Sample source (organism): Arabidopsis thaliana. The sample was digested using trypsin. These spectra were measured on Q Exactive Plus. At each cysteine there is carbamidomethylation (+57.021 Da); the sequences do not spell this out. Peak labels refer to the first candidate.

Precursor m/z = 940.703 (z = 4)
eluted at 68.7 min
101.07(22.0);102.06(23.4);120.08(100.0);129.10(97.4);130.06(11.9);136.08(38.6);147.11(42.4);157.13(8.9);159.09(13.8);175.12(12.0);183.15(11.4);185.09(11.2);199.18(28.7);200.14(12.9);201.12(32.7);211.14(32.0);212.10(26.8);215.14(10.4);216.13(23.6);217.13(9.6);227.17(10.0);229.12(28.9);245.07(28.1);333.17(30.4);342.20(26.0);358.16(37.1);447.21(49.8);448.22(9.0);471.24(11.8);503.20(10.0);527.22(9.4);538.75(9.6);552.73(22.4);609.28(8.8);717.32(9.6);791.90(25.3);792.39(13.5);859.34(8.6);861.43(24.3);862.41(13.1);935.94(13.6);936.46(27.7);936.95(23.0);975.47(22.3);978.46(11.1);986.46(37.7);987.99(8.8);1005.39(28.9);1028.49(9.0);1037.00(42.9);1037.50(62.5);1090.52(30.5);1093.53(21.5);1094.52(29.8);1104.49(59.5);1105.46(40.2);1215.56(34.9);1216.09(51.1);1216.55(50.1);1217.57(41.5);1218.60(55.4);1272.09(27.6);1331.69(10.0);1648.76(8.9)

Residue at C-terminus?
K, lysine.

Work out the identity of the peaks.
y1 +K = 147.11, y3 +GE = 333.17, y4 +N = 447.21, y8 = 861.43, y9 +N = 975.47, y10 +D = 1090.52, y11 +K = 1218.60, y12 +I = 1331.69, y15^2+ +NDY = 862.41, y16^2+ +F = 935.94, y17^2+ +T = 986.46, y18^2+ +T = 1037.00, y19^2+ +L = 1093.53, y21^2+ +DE = 1215.56, y22^2+ +L = 1272.09, b2 +SK = 216.13, b10 = 1005.39, b10^2+ = 503.20, b11 +V = 1104.49, b11^2+ = 552.73, b12 +L = 1217.57, b12^2+ = 609.28, y1-H2O = 129.10, y2-NH3^2+ = 130.06, y18-NH3^2+ = 1028.49, b9-H2O = 859.34, b18-NH3^2+ = 936.95, b30-NH3^2+ = 1648.76, prec-NH3^4+ = 936.46, LL-CO internal = 199.18, LD-CO internal = 201.12, LL internal = 227.17, LD internal = 229.12, DE internal = 245.07, LDE internal = 358.16, LLDE internal = 471.24, imm. Q = 101.07, imm. E = 102.06, imm. F = 120.08, imm. Y = 136.08, y18^2+ M+1 = 1037.50

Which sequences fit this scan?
{"SKDSGDGTEQVLLDELTTFNDYIKDNGPFINGEK": "very strong"}

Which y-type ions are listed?
y1, y3, y4, y8, y9, y10, y11, y12, y15, y16, y17, y18, y19, y21 and y22.

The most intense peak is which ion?
m/z 120.08 is labelled imm. F, which refers to the immonium ion of phenylalanine.